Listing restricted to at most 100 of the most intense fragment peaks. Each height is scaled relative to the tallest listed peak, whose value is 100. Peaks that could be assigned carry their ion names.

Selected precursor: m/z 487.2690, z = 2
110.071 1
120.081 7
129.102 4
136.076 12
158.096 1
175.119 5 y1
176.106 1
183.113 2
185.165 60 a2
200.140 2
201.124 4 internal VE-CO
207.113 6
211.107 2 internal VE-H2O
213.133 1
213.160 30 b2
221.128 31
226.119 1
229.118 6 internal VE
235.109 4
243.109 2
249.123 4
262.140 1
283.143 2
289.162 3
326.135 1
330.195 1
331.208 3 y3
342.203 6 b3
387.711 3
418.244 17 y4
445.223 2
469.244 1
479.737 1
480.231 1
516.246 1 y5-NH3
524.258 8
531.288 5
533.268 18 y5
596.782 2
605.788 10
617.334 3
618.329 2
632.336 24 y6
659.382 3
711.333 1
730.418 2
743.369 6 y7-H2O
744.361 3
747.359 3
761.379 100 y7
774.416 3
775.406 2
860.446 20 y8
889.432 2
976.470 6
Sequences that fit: {"IVEVDSGVR": 0.99}
Monoisotopic mass: 972.5240 Da
Error: -0.6 ppm
Backbone bonds with an ion: 7 of 8
Order not shown by the fragments: G7-V8

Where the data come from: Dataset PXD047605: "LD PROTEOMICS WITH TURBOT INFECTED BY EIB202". This sample is of Scophthalmus maximus origin. Sample conditions: material: liver lipid droplets; time: 48 hours post-injection; treatment: PBS injection (control). The peptides result from digestion with trypsin. These are HCD spectra acquired on Q Exactive HF.